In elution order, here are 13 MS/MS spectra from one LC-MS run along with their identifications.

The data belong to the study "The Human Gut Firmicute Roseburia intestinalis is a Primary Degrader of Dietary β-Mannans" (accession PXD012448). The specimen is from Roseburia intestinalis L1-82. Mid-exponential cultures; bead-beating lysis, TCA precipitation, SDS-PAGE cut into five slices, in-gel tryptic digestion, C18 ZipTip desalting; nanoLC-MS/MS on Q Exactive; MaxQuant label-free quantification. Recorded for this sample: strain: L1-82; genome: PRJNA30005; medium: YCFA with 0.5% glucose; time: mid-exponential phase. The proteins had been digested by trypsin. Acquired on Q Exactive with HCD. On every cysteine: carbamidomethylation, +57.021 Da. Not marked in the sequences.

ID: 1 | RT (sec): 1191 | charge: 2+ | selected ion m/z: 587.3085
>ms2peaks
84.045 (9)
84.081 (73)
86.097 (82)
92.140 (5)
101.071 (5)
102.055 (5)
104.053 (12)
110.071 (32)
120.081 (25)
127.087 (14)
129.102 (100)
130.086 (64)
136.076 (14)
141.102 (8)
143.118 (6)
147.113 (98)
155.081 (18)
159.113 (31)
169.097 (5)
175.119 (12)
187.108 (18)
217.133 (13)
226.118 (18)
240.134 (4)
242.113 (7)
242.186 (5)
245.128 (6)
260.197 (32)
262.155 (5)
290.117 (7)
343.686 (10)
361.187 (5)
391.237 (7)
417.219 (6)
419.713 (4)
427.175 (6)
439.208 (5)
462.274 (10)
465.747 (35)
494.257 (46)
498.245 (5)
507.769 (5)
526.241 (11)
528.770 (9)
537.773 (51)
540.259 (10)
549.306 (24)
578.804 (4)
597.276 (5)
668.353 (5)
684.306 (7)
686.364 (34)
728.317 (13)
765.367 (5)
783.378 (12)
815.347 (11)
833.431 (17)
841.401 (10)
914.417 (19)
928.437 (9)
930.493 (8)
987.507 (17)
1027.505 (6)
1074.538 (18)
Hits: {"VSGPFHSAMLK": 0.99}
Share of listed intensity explained: 86%
Organism: Roseburia intestinalis
Ion assignments: 84.081 -> imm K-NH3 | 86.097 -> imm L/I | 104.053 -> imm M | 110.071 -> imm H | 120.081 -> imm F | 127.087 -> internal GP-CO | 129.102 -> y1-H2O | 130.086 -> y1-NH3 | 147.113 -> y1 | 155.081 -> internal GP | 159.113 -> a2 | 169.097 -> b2-H2O | 187.108 -> b2 | 217.133 -> internal PF-CO | 226.118 -> b3-H2O | 242.113 -> internal SGP | 242.186 -> y2-H2O | 245.128 -> internal PF | 260.197 -> y2 | 290.117 -> internal SAM | 343.686 -> y6^2 | 391.237 -> y3 | 417.219 -> y7^2 | 427.175 -> internal HSAM | 439.208 -> internal GPFH | 462.274 -> y4 | 465.747 -> y8^2 | 494.257 -> y9^2 | 528.770 -> y10-H2O^2 | 537.773 -> y10^2 | 540.259 -> internal PFHSA | 549.306 -> y5 | 668.353 -> y6-H2O | 686.364 -> y6 | 765.367 -> b8-H2O | 783.378 -> b8 | 833.431 -> y7 | 914.417 -> b9 | 930.493 -> y8 | 987.507 -> y9 | 1027.505 -> b10 | 1074.538 -> y10

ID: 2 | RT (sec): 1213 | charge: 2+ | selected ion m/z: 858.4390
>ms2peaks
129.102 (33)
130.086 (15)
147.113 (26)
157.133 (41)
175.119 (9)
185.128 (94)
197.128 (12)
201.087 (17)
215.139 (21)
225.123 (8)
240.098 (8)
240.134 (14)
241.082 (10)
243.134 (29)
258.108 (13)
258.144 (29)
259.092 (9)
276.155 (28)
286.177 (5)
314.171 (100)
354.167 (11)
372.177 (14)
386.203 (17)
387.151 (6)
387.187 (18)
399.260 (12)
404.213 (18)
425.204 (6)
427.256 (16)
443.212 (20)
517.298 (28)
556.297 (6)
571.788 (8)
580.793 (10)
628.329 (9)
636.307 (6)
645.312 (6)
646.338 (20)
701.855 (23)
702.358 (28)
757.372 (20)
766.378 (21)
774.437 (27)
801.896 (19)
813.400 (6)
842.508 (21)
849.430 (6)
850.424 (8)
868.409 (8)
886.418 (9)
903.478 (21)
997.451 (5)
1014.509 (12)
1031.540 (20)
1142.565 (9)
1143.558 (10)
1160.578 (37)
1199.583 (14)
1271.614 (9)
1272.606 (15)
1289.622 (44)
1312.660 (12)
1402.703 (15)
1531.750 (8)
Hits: {"LAELEEQEKELQEK": 0.99}
Share of listed intensity explained: 91%
Organism: Roseburia intestinalis
Ion assignments: 129.102 -> y1-H2O | 130.086 -> y1-NH3 | 147.113 -> y1 | 157.133 -> a2 | 185.128 -> b2 | 201.087 -> internal AE | 215.139 -> internal EL-CO | 225.123 -> internal EL-H2O | 240.098 -> internal EQ-H2O | 241.082 -> internal EE-H2O | 243.134 -> internal EL | 258.108 -> internal EQ | 258.144 -> y2-H2O | 259.092 -> internal EE | 276.155 -> y2 | 286.177 -> a3 | 314.171 -> b3 | 354.167 -> internal ELE-H2O | 372.177 -> internal ELE | 386.203 -> y3-H2O | 387.151 -> internal EEQ | 387.187 -> y3-NH3 | 399.260 -> a4 | 404.213 -> y3 | 427.256 -> b4 | 443.212 -> internal AELE | 517.298 -> y4 | 556.297 -> b5 | 571.788 -> y9-H2O^2 | 580.793 -> y9^2 | 628.329 -> y5-H2O | 636.307 -> y10-H2O^2 | 645.312 -> y10^2 | 646.338 -> y5 | 701.855 -> y11^2 | 702.358 -> y11^2 iso1 | 757.372 -> y12-H2O^2 | 766.378 -> y12^2 | 774.437 -> y6 | 801.896 -> y13^2 | 813.400 -> b7 | 849.430 -> precursor-H2O^2 | 903.478 -> y7 | 1014.509 -> y8-NH3 | 1031.540 -> y8 | 1142.565 -> y9-H2O | 1143.558 -> y9-NH3 | 1160.578 -> y9 | 1199.583 -> b10 | 1271.614 -> y10-H2O | 1289.622 -> y10 | 1312.660 -> b11 | 1402.703 -> y11 | 1531.750 -> y12

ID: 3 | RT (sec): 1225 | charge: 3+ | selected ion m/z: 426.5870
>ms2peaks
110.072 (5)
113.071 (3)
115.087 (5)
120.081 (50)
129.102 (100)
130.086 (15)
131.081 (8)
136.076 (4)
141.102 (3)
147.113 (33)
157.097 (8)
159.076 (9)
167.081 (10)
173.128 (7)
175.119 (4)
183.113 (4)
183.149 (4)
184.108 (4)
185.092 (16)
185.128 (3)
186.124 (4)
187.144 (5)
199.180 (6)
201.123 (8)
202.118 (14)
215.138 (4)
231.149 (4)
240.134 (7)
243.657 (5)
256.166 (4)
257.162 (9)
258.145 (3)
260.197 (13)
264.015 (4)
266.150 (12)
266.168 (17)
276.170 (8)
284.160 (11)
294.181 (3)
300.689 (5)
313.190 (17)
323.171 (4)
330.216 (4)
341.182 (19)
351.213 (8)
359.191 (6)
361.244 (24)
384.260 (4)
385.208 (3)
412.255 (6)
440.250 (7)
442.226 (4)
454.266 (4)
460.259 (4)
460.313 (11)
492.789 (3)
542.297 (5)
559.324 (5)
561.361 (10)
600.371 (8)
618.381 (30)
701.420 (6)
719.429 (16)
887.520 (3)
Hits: {"FKPSVTGTVTLK": 0.99}
Share of listed intensity explained: 63%
Ion assignments: 120.081 -> imm F | 129.102 -> y1-H2O | 130.086 -> y1-NH3 | 147.113 -> y1 | 240.134 -> internal VTG-H2O | 258.145 -> internal VTG | 260.197 -> y2 | 266.150 -> internal PSV-H2O | 276.170 -> b2 | 284.160 -> internal PSV | 300.689 -> y6-H2O^2 | 351.213 -> y7-H2O^2 | 359.191 -> internal VTGT | 361.244 -> y3 | 385.208 -> internal PSVT | 412.255 -> internal KPSV | 442.226 -> internal PSVTG | 460.259 -> b4 | 460.313 -> y4 | 492.789 -> y10-H2O^2 | 542.297 -> b5-NH3 | 559.324 -> b5 | 561.361 -> y5 | 600.371 -> y6-H2O | 618.381 -> y6 | 701.420 -> y7-H2O | 719.429 -> y7 | 887.520 -> y9-H2O

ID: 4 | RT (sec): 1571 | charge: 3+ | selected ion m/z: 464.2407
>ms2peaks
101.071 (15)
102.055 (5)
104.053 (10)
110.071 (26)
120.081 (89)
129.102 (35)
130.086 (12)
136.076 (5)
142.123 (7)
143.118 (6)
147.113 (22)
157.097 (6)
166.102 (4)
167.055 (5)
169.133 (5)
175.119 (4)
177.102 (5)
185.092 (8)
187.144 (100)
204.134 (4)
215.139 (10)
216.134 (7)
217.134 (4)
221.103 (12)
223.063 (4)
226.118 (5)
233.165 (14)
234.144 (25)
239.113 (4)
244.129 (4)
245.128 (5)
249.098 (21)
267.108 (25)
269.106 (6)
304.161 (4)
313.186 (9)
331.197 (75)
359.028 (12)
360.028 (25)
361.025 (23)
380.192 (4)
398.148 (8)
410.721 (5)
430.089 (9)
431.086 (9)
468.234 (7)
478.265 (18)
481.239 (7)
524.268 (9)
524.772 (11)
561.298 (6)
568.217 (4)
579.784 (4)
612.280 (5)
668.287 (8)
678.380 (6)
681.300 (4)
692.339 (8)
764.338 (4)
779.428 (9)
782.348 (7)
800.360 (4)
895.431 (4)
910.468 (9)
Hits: {"TIEHMTSLFPSK": 0.99}
Share of listed intensity explained: 73%
Organism: Roseburia intestinalis
Ion assignments: 102.055 -> imm E | 104.053 -> imm M | 110.071 -> imm H | 120.081 -> imm F | 129.102 -> y1-H2O | 130.086 -> y1-NH3 | 147.113 -> y1 | 157.097 -> y3-H2O^2 | 166.102 -> y3^2 | 185.092 -> internal PS | 187.144 -> a2 | 215.139 -> b2 | 216.134 -> y2-H2O | 217.134 -> internal FP-CO | 234.144 -> y2 | 239.113 -> internal EH-CO | 245.128 -> internal FP | 249.098 -> internal EH-H2O | 267.108 -> internal EH | 269.106 -> internal HM | 313.186 -> y3-H2O | 331.197 -> y3 | 380.192 -> internal IEH | 398.148 -> internal EHM | 478.265 -> y4 | 481.239 -> b4 | 524.268 -> y9^2 | 524.772 -> y9^2 iso1 | 579.784 -> y10-H2O^2 | 612.280 -> b5 | 678.380 -> y6 | 779.428 -> y7 | 782.348 -> b7-H2O | 800.360 -> b7 | 895.431 -> b8-H2O | 910.468 -> y8

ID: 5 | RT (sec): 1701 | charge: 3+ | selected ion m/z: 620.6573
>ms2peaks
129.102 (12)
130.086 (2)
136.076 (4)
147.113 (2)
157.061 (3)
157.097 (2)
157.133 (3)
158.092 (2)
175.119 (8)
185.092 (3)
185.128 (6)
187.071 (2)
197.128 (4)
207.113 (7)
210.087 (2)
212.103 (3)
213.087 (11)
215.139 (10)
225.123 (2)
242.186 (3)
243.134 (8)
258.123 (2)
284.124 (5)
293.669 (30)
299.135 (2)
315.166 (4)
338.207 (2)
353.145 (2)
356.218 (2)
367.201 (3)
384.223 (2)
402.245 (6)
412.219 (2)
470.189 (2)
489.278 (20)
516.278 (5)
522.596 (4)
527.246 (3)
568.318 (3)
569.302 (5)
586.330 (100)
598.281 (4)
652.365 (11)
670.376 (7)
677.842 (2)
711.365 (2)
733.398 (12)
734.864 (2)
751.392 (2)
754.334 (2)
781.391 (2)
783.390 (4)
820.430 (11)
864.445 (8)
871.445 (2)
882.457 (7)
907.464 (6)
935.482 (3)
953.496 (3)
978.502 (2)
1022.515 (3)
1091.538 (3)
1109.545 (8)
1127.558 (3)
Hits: {"ELIKGEPDASSFPSGGLR": 0.99}
Share of listed intensity explained: 78%
Organism: Roseburia intestinalis
Ion assignments: 157.097 -> internal PS-CO | 158.092 -> y1-NH3 | 175.119 -> y1 | 185.092 -> internal PS | 187.071 -> internal GE | 213.087 -> internal PD | 215.139 -> a2 | 225.123 -> b2-H2O | 242.186 -> internal IK | 243.134 -> b2 | 284.124 -> internal GEP | 293.669 -> y6^2 | 299.135 -> internal PSGG | 315.166 -> internal KGE | 338.207 -> b3-H2O | 356.218 -> b3 | 367.201 -> y7^2 | 384.223 -> b7^2 | 402.245 -> y4 | 412.219 -> internal KGEP | 489.278 -> y5 | 568.318 -> y6-H2O | 569.302 -> y6-NH3 | 586.330 -> y6 | 652.365 -> b6-H2O | 670.376 -> b6 | 733.398 -> y7 | 820.430 -> y8 | 864.445 -> b8-H2O | 882.457 -> b8 | 907.464 -> y9 | 935.482 -> b9-H2O | 953.496 -> b9 | 978.502 -> y10 | 1022.515 -> b10-H2O | 1109.545 -> b11-H2O | 1127.558 -> b11

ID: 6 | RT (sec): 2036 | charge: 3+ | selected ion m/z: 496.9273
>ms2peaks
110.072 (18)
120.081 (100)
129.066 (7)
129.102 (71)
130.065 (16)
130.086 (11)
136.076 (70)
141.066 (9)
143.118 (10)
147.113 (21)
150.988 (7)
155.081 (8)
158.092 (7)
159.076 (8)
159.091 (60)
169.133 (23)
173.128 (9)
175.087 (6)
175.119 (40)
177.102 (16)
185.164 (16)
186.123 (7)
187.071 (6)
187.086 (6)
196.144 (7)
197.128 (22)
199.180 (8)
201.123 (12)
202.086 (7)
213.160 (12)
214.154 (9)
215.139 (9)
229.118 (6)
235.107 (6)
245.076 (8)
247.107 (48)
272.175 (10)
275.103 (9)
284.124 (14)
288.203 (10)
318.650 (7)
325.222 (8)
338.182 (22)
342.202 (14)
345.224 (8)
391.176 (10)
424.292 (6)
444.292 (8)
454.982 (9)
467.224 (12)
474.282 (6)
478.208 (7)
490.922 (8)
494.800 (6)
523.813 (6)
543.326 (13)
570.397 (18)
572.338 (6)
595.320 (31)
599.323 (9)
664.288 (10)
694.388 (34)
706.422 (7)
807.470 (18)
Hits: {"QYGFWIVKEYR": 0.99}
Share of listed intensity explained: 46%
Organism: Roseburia intestinalis
Ion assignments: 120.081 -> imm F | 136.076 -> imm Y | 158.092 -> y1-NH3 | 159.091 -> imm W | 175.119 -> y1 | 185.164 -> internal IV-CO | 213.160 -> internal IV | 275.103 -> b2-NH3 | 338.182 -> y2 | 391.176 -> internal GFW | 467.224 -> y3 | 478.208 -> b4-H2O | 490.922 -> precursor-H2O^3 | 595.320 -> y4 | 599.323 -> y9^2 | 664.288 -> b5-H2O | 694.388 -> y5 | 807.470 -> y6

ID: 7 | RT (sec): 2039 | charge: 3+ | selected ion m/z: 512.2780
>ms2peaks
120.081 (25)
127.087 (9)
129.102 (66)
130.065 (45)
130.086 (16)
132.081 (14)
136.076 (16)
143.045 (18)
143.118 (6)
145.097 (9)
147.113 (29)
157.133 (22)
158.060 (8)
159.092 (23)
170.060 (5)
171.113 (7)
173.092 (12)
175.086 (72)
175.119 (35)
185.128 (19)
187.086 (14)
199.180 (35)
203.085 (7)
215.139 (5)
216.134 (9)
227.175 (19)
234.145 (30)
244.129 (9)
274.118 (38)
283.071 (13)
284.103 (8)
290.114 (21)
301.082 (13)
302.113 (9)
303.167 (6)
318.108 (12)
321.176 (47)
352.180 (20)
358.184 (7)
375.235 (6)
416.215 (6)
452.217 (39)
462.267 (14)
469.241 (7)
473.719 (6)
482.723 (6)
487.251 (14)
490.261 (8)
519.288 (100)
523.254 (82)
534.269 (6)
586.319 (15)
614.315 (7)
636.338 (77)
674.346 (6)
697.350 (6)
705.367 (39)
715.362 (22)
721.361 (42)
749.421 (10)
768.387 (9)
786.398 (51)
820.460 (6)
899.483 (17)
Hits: {"ATDKAVEAILAMSSK": 0.99}
Share of listed intensity explained: 44%
Ion assignments: 129.102 -> y1-H2O | 130.086 -> y1-NH3 | 145.097 -> a2 | 147.113 -> y1 | 173.092 -> b2 | 216.134 -> y2-H2O | 234.145 -> y2 | 244.129 -> b5^2 | 303.167 -> y3-H2O | 321.176 -> y3 | 358.184 -> b7^2 | 416.215 -> b4 | 452.217 -> y4 | 469.241 -> b5-H2O | 487.251 -> b5 | 523.254 -> y5 | 586.319 -> b6 | 636.338 -> y6 | 697.350 -> b7-H2O | 715.362 -> b7 | 749.421 -> y7 | 768.387 -> b8-H2O | 786.398 -> b8 | 820.460 -> y8 | 899.483 -> b9

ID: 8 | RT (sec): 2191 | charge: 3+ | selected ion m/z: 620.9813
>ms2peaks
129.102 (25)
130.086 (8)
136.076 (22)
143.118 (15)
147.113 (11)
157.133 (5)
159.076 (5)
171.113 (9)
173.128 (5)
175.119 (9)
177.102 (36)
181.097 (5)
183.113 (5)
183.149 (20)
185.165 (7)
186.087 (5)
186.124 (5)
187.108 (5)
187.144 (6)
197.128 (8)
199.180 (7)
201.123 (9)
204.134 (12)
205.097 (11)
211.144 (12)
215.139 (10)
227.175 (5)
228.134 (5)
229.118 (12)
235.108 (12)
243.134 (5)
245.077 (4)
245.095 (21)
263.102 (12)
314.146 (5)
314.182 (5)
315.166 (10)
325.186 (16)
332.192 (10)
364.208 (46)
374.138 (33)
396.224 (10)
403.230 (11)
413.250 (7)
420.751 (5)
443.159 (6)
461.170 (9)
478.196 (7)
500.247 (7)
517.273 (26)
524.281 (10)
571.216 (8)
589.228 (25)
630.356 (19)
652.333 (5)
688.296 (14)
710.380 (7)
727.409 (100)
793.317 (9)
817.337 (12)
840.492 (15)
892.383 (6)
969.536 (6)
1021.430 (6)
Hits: {"GFPM[Oxidation]ESQVELPLNAQGK": 0.99}
Share of listed intensity explained: 77%
Organism: Roseburia intestinalis
Ion assignments: 129.102 -> y1-H2O | 130.086 -> y1-NH3 | 147.113 -> y1 | 177.102 -> a2 | 183.149 -> internal LP-CO | 186.087 -> internal NA | 186.124 -> y2-H2O | 187.108 -> y2-NH3 | 201.123 -> internal VE-CO | 204.134 -> y2 | 205.097 -> b2 | 211.144 -> internal LP | 215.139 -> internal EL-CO | 228.134 -> internal QV | 229.118 -> internal VE | 243.134 -> internal EL | 245.095 -> internal PM[Oxidation] | 314.146 -> internal NAQ | 314.182 -> y3-H2O | 315.166 -> y3-NH3 | 325.186 -> internal PLN | 332.192 -> y3 | 364.208 -> y7^2 | 374.138 -> internal PM[Oxidation]E | 396.224 -> internal PLNA | 403.230 -> y4 | 420.751 -> y8^2 | 461.170 -> internal PM[Oxidation]ES | 500.247 -> y5-NH3 | 517.273 -> y5 | 524.281 -> internal PLNAQ | 589.228 -> internal PM[Oxidation]ESQ | 630.356 -> y6 | 688.296 -> internal PM[Oxidation]ESQV | 710.380 -> y7-NH3 | 727.409 -> y7 | 793.317 -> b7 | 840.492 -> y8 | 892.383 -> b8 | 969.536 -> y9 | 1021.430 -> b9

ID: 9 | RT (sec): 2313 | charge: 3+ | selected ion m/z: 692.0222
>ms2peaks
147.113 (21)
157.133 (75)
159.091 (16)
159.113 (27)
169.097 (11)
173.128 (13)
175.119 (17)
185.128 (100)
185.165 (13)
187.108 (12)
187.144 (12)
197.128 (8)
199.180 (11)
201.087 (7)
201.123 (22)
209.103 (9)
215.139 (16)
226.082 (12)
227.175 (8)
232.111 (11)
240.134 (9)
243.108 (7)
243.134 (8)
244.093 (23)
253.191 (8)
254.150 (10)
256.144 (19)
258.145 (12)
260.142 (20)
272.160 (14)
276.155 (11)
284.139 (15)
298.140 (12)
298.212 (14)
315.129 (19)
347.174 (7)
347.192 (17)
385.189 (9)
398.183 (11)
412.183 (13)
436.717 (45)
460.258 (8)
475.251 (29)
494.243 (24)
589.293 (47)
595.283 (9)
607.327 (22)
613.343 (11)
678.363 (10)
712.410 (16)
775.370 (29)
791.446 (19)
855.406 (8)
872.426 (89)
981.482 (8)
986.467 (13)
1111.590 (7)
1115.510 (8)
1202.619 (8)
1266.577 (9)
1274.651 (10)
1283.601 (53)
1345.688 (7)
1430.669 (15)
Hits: {"IALSMKFPAENPWNGAAEK": 0.99}
Share of listed intensity explained: 76%
Organism: Roseburia intestinalis
Ion assignments: 147.113 -> y1 | 157.133 -> a2 | 159.091 -> imm W | 169.097 -> internal PA | 173.128 -> internal LS-CO | 185.128 -> b2 | 201.087 -> internal AE | 201.123 -> internal LS | 226.082 -> internal EN-H2O | 243.108 -> internal NGA | 244.093 -> internal EN | 254.150 -> internal ALS-H2O | 256.144 -> internal PW-CO | 258.145 -> y2-H2O | 260.142 -> internal MK | 272.160 -> internal ALS | 276.155 -> y2 | 284.139 -> internal PW | 298.140 -> internal PAE | 298.212 -> b3 | 315.129 -> internal AEN | 347.174 -> internal SMK | 347.192 -> y3 | 398.183 -> internal NPW | 412.183 -> internal PAEN | 436.717 -> y8^2 | 460.258 -> internal LSMK | 475.251 -> y5 | 494.243 -> internal SMKF | 589.293 -> y6 | 775.370 -> y7 | 791.446 -> b7 | 855.406 -> y8-NH3 | 872.426 -> y8 | 986.467 -> y9 | 1115.510 -> y10 | 1202.619 -> b11 | 1266.577 -> y12-NH3 | 1283.601 -> y12 | 1430.669 -> y13

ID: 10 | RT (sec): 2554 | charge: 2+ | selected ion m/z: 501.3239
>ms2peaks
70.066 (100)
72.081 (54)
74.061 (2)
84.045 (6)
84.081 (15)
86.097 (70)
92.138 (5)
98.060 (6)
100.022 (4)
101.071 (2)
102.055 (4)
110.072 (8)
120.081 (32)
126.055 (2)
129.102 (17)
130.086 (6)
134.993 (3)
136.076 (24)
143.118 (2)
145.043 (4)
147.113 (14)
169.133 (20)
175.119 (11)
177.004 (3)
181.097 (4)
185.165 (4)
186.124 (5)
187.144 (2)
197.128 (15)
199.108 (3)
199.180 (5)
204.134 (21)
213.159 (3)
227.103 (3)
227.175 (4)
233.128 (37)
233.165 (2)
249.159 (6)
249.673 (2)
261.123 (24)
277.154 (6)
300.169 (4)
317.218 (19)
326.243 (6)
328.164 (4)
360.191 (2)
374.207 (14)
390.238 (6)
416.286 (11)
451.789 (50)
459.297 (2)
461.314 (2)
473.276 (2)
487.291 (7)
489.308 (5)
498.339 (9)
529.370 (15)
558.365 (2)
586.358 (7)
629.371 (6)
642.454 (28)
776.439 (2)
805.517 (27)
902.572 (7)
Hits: {"VPYLLVLGK": 0.99}
Share of listed intensity explained: 82%
Organism: Roseburia intestinalis
Ion assignments: 70.066 -> imm P | 72.081 -> imm V | 84.081 -> imm K-NH3 | 86.097 -> imm L/I | 129.102 -> y1-H2O | 130.086 -> y1-NH3 | 136.076 -> imm Y | 147.113 -> y1 | 169.133 -> a2 | 185.165 -> internal LV-CO | 186.124 -> y2-H2O | 197.128 -> b2 | 199.180 -> internal LL-CO | 204.134 -> y2 | 213.159 -> internal LV | 227.175 -> internal LL | 233.128 -> internal PY-CO | 249.159 -> internal YL-CO | 261.123 -> internal PY | 277.154 -> internal YL | 317.218 -> y3 | 326.243 -> internal LLV | 360.191 -> b3 | 374.207 -> internal PYL | 390.238 -> internal YLL | 416.286 -> y4 | 451.789 -> y8^2 | 473.276 -> b4 | 487.291 -> internal PYLL | 489.308 -> internal YLLV | 529.370 -> y5 | 558.365 -> a5 | 586.358 -> b5 | 642.454 -> y6 | 805.517 -> y7 | 902.572 -> y8

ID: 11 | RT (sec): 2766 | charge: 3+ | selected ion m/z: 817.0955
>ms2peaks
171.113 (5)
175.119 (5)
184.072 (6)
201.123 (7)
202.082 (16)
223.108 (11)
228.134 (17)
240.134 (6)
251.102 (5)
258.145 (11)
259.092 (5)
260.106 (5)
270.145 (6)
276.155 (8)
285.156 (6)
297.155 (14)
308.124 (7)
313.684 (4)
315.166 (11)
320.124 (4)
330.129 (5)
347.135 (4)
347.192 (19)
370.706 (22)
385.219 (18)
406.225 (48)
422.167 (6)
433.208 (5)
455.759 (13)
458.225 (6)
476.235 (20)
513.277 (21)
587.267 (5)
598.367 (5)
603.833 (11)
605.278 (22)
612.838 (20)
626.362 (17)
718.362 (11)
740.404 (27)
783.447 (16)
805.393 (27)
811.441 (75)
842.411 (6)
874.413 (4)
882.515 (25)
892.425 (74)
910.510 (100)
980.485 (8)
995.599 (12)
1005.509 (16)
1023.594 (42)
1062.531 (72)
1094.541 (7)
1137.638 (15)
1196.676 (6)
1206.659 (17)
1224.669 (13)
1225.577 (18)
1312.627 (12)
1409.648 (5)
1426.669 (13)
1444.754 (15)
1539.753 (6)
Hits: {"RIDQINAVLNSYGISSIEEAEK": 0.99}
Share of listed intensity explained: 93%
Organism: Roseburia intestinalis
Ion assignments: 171.113 -> internal AV | 184.072 -> internal NS-H2O | 201.123 -> internal IS | 202.082 -> internal NS | 223.108 -> internal SY-CO | 228.134 -> internal IN | 251.102 -> internal SY | 258.145 -> y2-H2O | 259.092 -> internal EE | 276.155 -> y2 | 285.156 -> internal NAV | 297.155 -> internal LNS-H2O | 308.124 -> internal SYG | 313.684 -> b5^2 | 315.166 -> internal LNS | 330.129 -> internal EEA | 347.192 -> y3 | 370.706 -> b6^2 | 385.219 -> b3 | 406.225 -> b7^2 | 422.167 -> internal NSYG | 455.759 -> b8^2 | 458.225 -> y4-H2O | 476.235 -> y4 | 513.277 -> b4 | 587.267 -> y5-H2O | 598.367 -> a5 | 603.833 -> b11-H2O^2 | 605.278 -> y5 | 612.838 -> b11^2 | 626.362 -> b5 | 718.362 -> y6 | 740.404 -> b6 | 783.447 -> a7 | 805.393 -> y7 | 811.441 -> b7 | 874.413 -> y8-H2O | 882.515 -> a8 | 892.425 -> y8 | 910.510 -> b8 | 995.599 -> a9 | 1005.509 -> y9 | 1023.594 -> b9 | 1062.531 -> y10 | 1137.638 -> b10 | 1196.676 -> a11 | 1206.659 -> b11-H2O | 1224.669 -> b11 | 1312.627 -> y12 | 1409.648 -> y13-NH3 | 1426.669 -> y13 | 1444.754 -> b13 | 1539.753 -> y14

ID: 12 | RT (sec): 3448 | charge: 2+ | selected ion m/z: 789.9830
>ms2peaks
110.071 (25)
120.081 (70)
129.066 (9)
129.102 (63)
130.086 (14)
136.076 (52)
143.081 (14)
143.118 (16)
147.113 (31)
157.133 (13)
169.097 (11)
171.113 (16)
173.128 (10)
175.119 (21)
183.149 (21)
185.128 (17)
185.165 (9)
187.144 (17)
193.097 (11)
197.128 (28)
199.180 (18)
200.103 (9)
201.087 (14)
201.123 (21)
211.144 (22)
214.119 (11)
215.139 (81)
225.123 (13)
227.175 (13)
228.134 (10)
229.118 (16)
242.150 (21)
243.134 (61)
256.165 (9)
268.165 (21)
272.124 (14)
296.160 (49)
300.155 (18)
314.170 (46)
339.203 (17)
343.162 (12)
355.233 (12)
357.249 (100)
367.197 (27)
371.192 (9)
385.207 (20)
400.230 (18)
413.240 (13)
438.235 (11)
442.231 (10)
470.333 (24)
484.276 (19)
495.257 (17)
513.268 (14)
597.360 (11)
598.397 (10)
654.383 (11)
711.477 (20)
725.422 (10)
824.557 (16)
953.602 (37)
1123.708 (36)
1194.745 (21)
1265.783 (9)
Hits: {"ELAAAGIEILQIPLK": 0.99}
Share of listed intensity explained: 71%
Ion assignments: 129.066 -> internal AG | 129.102 -> y1-H2O | 130.086 -> y1-NH3 | 143.081 -> internal AA | 143.118 -> internal GI-CO | 147.113 -> y1 | 157.133 -> internal LA-CO | 171.113 -> internal GI | 183.149 -> internal IP-CO | 185.128 -> internal LA | 199.180 -> internal IL-CO | 200.103 -> internal AAG | 211.144 -> internal IP | 214.119 -> internal AAA | 215.139 -> a2 | 225.123 -> b2-H2O | 227.175 -> internal IL | 242.150 -> internal LQ | 243.134 -> b2 | 256.165 -> internal LAA | 296.160 -> b3-H2O | 300.155 -> internal GIE | 314.170 -> b3 | 339.203 -> internal QIP | 355.233 -> internal ILQ | 357.249 -> y3 | 367.197 -> b4-H2O | 371.192 -> internal AGIE | 385.207 -> b4 | 413.240 -> internal GIEI | 438.235 -> b5-H2O | 470.333 -> y4 | 484.276 -> internal EILQ | 495.257 -> b6-H2O | 513.268 -> b6 | 598.397 -> y5 | 711.477 -> y6 | 824.557 -> y7 | 953.602 -> y8 | 1123.708 -> y10 | 1194.745 -> y11 | 1265.783 -> y12

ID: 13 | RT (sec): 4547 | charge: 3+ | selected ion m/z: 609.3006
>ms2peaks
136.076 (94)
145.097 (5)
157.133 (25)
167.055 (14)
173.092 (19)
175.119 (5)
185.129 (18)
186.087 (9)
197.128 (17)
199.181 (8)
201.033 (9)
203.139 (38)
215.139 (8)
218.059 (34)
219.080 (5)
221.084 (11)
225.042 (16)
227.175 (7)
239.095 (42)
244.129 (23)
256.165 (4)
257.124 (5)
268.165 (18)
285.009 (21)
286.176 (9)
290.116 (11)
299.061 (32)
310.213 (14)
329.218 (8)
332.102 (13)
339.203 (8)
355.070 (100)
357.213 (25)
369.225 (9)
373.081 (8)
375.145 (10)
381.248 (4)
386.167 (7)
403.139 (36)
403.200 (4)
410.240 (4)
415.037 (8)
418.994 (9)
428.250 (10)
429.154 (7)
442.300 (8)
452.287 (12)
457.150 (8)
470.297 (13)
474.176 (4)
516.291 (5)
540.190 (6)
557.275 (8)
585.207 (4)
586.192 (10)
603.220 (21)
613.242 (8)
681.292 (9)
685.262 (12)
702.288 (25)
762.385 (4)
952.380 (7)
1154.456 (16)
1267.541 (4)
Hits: {"GCNAAEVYSMAIITAALA": 0.99}
Share of listed intensity explained: 48%
Organism: Roseburia intestinalis
Ion assignments: 136.076 -> imm Y | 185.129 -> y2-H2O | 203.139 -> y2 | 218.059 -> b2 | 244.129 -> internal TAA | 256.165 -> y3-H2O | 257.124 -> internal NAA | 268.165 -> internal ITA-H2O | 286.176 -> internal ITA | 290.116 -> internal SMA | 332.102 -> b3 | 357.213 -> internal ITAA | 375.145 -> a4 | 386.167 -> internal NAAE | 403.139 -> b4 | 403.200 -> internal SMAI | 428.250 -> y5-H2O | 457.150 -> b5-NH3 | 474.176 -> b5 | 585.207 -> b6-H2O | 586.192 -> b6-NH3 | 603.220 -> b6 | 685.262 -> b7-NH3 | 702.288 -> b7 | 952.380 -> b9 | 1154.456 -> b11 | 1267.541 -> b12